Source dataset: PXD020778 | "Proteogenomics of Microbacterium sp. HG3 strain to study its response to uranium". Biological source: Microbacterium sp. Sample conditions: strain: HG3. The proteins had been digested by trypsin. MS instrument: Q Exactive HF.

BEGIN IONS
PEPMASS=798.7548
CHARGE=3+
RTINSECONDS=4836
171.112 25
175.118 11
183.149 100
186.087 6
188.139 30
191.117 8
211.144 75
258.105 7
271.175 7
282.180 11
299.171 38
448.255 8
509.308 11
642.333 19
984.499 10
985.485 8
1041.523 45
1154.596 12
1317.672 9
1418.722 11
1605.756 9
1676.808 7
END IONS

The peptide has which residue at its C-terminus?
R, arginine.

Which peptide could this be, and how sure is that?
LGQPLPIAGETYLGWGVGHSSVR
Estimated probability: 0.99

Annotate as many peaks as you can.
183.149 -> int(PL-CO), 211.144 -> int(PL), 1041.523 -> y10, 299.171 -> b3, 171.112 -> b2, 642.333 -> y6, 1154.596 -> y11, 1418.722 -> y13, 282.180 -> int(PIA), 175.118 -> y1, 509.308 -> b5, 984.499 -> y9, 1317.672 -> y12, 448.255 -> y4, 271.175 -> a3, 186.087 -> int(GQ)

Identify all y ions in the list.
y1, y4, y6, y9, y10, y11, y12 and y13.

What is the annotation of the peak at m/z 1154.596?
Peak at m/z 1154.596, assigned y11: the last 11 residues (LGWGVGHSSVR), charge 1+.

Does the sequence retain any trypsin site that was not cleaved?
No, none.